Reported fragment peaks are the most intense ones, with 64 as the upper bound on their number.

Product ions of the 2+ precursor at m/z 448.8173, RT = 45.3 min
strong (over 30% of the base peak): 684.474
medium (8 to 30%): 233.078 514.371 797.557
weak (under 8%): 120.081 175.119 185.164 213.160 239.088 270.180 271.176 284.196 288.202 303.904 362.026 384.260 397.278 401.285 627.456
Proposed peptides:
1. VLGLIILR, near certain, 99%
Modified residues: none
Share of listed intensity explained: 90%
Bonds covered: 7 of 7
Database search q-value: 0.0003
Precursor neutral mass: 895.620 Da
Order not fixed by the main ion series: none
Fragment annotation:
  684.474 y6
  797.557 y7
  514.371 y4
  185.164 a2
  401.285 y3
  284.196 internal-LGL
  627.456 y5
  270.180 b3
  175.119 y1
  384.260 y3-17
  213.160 b2
  397.278 internal-LGLI
  271.176 y2-17
  288.202 y2

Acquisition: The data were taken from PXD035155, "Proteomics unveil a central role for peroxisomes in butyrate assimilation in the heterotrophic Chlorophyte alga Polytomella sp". This one is from Polytomella sp. SAG 198.80. Experimental condition: strain: SAG 198.80; material: cells; medium: HBP medium with butyrate (1 gC/L); time: exponential growth phase. Proteolysis: trypsin. The data come from Q Exactive HF.